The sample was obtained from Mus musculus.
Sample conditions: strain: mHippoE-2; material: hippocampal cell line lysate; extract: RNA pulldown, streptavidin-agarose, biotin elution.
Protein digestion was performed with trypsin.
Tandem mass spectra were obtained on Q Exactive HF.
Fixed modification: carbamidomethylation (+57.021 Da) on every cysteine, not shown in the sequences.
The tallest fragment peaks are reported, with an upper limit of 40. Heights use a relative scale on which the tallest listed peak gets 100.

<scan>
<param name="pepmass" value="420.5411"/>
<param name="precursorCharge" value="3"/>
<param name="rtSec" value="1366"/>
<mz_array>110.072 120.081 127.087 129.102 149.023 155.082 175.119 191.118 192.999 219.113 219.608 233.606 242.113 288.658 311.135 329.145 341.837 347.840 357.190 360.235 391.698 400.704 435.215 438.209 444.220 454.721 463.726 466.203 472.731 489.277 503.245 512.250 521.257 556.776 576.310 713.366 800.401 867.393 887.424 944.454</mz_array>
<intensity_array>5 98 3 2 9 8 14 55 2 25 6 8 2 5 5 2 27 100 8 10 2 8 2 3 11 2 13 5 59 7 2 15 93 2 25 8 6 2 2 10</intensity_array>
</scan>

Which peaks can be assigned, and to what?
175.12 → y1+
360.24 → y3+
489.28 → y4+
576.31 → y5+
288.66 → y5++
713.37 → y6+
357.19 → y6++
800.40 → y7+
400.70 → y7++
887.42 → y8+
444.22 → y8++
944.45 → y9+
472.73 → y9++
521.26 → y10++
347.84 → y10+++
556.78 → y11++
219.11 → b2+
391.70 → y7-H2O++
435.22 → y8-H2O++
463.73 → y9-H2O++
512.25 → y10-H2O++
191.12 → a2+
127.09 → internal-PG-CO
155.08 → internal-PG
242.11 → internal-PGS
329.15 → internal-PGSS
466.20 → internal-PGSSH
110.07 → Imm-H
120.08 → Imm-F

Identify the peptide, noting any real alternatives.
{"FAPGSSHSEGKR": "high, 99%"}